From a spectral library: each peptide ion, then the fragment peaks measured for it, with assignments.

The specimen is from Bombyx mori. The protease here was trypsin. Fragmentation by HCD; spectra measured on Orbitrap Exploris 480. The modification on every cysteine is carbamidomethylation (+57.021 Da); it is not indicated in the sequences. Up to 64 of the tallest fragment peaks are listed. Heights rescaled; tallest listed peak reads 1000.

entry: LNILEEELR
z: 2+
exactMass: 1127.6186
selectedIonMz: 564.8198
120.08 266
129.10 97
130.09 52
133.04 36
136.08 169
141.10 45
147.11 79
159.11 40
169.13 87
175.12 246 "y1"
183.11 201
183.15 90
187.14 64
197.13 63
199.18 633 "IL-28 internal"
200.14 241 "a2"
201.12 78
204.13 35
211.11 196 "b2-17"
211.14 41
215.14 65 "LE-28 internal"
219.15 78
227.18 172 "IL internal"
228.13 1000 "b2"
229.12 40
233.17 37
234.15 120
235.11 43
243.13 70 "LE internal"
247.14 50
251.15 56
263.14 50
271.18 46 "y2-17"
277.12 47
288.20 178 "y2"
296.20 222
324.19 43 "b3-17"
341.22 134 "b3"
342.20 107
349.17 103
376.19 49
409.28 73
417.25 86 "y3"
433.26 46
451.23 54
462.26 40
465.28 42
545.29 42
546.29 234 "y4"
609.28 86
621.29 86
657.33 85 "y5-18"
673.28 63
675.33 668 "y5"
722.37 48
755.48 65
773.40 221
788.42 897 "y6"
837.39 237
883.44 44
901.51 479
998.52 35 "y8-17"
1015.54 187 "y8"
1026.51 46
ID confidence: almost certain

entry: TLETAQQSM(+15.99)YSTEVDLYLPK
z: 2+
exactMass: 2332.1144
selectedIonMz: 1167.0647
173.09 49 "TA internal"
187.14 375 "a2"
200.10 81 "AQ internal"
213.09 76 "ET-18 internal"
215.14 302 "b2"
226.16 131 "y2-18"
231.10 68 "ET internal"
238.12 33
240.10 35
243.13 40 "LE internal"
244.17 1000 "y2"
257.13 94 "QQ internal"
284.12 54
301.15 84 "TAQ internal"
326.18 62 "b3-18"
344.18 174 "b3"
357.25 306 "y3"
369.21 49
392.18 35 "DLY internal"
412.18 48
427.22 94 "b4-18"
429.21 42 "TAQQ internal"
430.20 38 "ETAQ internal"
445.23 103 "b4"
474.17 33
480.25 76
498.26 167 "b5-18"
516.27 104 "b5"
520.32 136 "y4"
609.30 34
626.32 77 "b6-18"
627.31 48 "b6-17"
633.40 126 "y5"
644.33 72 "b6"
645.32 44
748.43 143 "y6"
754.37 42 "b7-18"
772.38 77 "b7"
808.38 48
847.50 86 "y7"
859.42 33 "b8"
900.44 33 "y15-18^2"
900.93 41 "y15-17^2"
971.43 35
976.54 66 "y8"
1006.44 33
1042.44 33
1077.59 103 "y9"
1164.62 218 "y10"
1169.51 36 "b10"
1327.68 168 "y11"
1410.72 57 "y12-64"
1474.72 76 "y12"
1497.75 143 "y13-64"
1561.75 201 "y13"
1608.79 41
1625.82 65 "y14-64"
1672.79 57 "y14-17"
1673.77 41
1689.82 96 "y14"
1736.85 32
1753.88 36 "y15-64"
1800.85 40 "y15-17"
1817.88 50 "y15"
ID confidence: almost certain